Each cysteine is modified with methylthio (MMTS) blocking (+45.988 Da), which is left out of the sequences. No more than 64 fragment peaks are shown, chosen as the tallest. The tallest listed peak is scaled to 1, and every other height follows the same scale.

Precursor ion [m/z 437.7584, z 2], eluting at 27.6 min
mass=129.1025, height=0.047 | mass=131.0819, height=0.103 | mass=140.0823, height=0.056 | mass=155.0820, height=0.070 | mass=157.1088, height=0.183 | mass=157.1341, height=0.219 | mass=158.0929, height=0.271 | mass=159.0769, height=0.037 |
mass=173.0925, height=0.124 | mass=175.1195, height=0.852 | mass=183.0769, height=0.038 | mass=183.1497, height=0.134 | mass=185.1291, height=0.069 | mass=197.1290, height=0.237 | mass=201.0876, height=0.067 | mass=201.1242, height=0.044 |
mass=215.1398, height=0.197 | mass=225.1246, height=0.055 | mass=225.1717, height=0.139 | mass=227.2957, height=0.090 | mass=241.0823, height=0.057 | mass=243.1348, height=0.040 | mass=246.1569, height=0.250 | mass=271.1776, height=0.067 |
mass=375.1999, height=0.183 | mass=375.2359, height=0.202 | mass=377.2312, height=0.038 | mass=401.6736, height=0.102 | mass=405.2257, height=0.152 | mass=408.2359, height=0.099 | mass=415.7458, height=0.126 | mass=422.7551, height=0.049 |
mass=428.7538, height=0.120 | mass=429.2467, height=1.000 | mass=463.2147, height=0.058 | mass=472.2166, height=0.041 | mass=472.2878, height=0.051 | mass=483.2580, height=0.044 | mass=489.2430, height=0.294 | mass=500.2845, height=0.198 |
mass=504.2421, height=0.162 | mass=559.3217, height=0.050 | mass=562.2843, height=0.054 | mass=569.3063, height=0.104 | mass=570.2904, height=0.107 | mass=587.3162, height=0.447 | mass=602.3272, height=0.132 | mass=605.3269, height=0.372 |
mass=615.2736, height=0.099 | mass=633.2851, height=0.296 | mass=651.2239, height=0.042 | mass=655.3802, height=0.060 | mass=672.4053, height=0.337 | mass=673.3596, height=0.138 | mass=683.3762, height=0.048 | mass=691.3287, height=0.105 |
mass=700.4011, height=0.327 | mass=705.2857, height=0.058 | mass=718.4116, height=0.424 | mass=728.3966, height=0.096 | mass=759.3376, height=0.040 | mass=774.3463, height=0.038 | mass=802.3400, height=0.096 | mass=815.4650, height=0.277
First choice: RITESLR
Posterior probability: 0.99
PTMs: none
Calculated mass: 873.5032 Da
Precursor mass error: -1.1 ppm
Explained intensity: 56%
Bond coverage: 5 of 6
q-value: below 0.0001
Order taken from the database: T3-E4
Assigned peaks: y1-H2O+ (157.1088); y1-NH3+ (158.0929); y1+ (175.1195); internal-IT-H2O (197.1290); internal-SL (201.1242); internal-IT (215.1398); y2-NH3+ (271.1776); y3+ (375.2359); p-H2O++ (428.7538); p-NH3++ (429.2467); a4+ (472.2878); b4-NH3+ (483.2580); b4+ (500.2845); a5+ (559.3217); b5-H2O+ (569.3063); b5-NH3+ (570.2904); b5+ (587.3162); y5+ (605.3269); a6+ (672.4053); b6-NH3+ (683.3762); b6+ (700.4011); y6+ (718.4116)

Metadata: The sample derives from Arabidopsis thaliana. Conditions of this sample: strain: Col-0; material: seedlings, 7-day-old; extract: streptavidin pull-down of biotinylated proteins, on-bead trypsin digest. Digestion of the proteins employed trypsin. Acquisition details: instrument Orbitrap Exploris 480, fragmentation HCD.